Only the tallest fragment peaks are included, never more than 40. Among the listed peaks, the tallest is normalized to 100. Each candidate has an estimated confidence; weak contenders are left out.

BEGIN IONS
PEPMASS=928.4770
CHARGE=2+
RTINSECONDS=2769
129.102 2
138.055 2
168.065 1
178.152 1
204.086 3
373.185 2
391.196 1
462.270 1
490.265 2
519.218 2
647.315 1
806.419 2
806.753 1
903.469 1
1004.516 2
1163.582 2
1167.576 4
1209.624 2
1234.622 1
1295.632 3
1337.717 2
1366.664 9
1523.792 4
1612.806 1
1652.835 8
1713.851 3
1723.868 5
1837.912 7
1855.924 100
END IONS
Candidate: AATFVAQYTKQKWEAGG
Probability correct: 90%
Elemental formula: C85H126N22O25; Monoisotopic mass: 1854.9264 Da; Mass error: +7.0 ppm; Intensity explained: 86%; Precursor neutral mass: 1854.939 Da
Matched peaks: 373.185 b4-H2O | 391.196 b4 | 462.270 a5 | 490.265 b5 | 519.218 y5 | 647.315 y6 | 903.469 y8 | 1004.516 y9 | 1167.576 y10 | 1209.624 b11 | 1295.632 y11 | 1337.717 b12 | 1366.664 y12 | 1523.792 b13 | 1612.806 y14 | 1652.835 b14 | 1713.851 y15 | 1723.868 b15 | 1855.924 parent

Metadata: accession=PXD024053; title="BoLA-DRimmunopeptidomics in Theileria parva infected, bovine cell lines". Organism(s): Bos taurus. Cell lysis, BoLA-I depletion then BoLA-DR immunoaffinity capture (ILA-21), acid elution, RP-HPLC fractionation with odd/even pooling; nanoLC-MS/MS on PepMap C18, HCD top20 on Orbitrap Fusion Lumos or Q Exactive HF-X. The samples were not digested with a protease.